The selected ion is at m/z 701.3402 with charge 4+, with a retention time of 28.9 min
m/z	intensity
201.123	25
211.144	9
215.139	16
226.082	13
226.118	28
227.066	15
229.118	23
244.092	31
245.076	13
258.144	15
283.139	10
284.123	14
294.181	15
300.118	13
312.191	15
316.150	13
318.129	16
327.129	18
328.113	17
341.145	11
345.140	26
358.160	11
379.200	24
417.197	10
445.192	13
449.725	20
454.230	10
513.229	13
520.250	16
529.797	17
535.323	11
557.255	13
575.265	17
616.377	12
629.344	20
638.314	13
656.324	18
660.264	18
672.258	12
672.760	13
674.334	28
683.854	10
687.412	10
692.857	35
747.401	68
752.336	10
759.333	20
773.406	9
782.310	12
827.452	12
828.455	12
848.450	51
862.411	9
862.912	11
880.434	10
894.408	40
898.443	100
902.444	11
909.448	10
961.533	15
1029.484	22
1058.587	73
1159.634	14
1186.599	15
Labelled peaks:
379.20: y3+
629.34: y5+
898.44: y8+
449.73: y8++
1029.48: y9+
894.41: y16++
318.13: b3+
417.20: b4+
575.27: b6+
674.33: b7+
773.41: b8+
902.44: b9+
880.43: y8-H2O+
862.41: y16-CH4SO++
300.12: b3-H2O+
557.26: b6-H2O+
656.32: b7-H2O+
258.14: int. VTG
283.14: int. PQG
316.15: int. TDV
513.23: int. PQGTE
520.25: int. PGDHI
660.26: int. PQGTEM[+15.9949]
862.91: y16-CH4SO++ isotope
Sequences that fit:
  TTDVTGVVELPQGTEM[+15.9949]VMPGDHITMK 85%
Modified residues: oxidation on M16; Precursor mass error: +1.1 ppm; Bonds covered: 11 of 25; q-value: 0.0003; Protein match: Elongation factor Tu (tuf, A3DJ00); Position in protein: 341-366; Taxon: Acetivibrio thermocellus; Measured neutral mass: 2801.332 Da; Order taken from the database: T1-D3, T5-G6, P11-V17, P19-D21, H22-I23, T24-K26

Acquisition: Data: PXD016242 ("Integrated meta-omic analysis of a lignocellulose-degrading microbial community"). Sample conditions: organism: SEM1b microbial consortium (Ruminiclostridium thermocellum, Coprothermobacter proteolyticus, Methanothermobacter thermautotrophicus and others); material: cells from culture; medium: spruce cellulose medium; time: 18 h. Proteins were digested with trypsin. The spectra come from Q Exactive, and fragmentation was by HCD.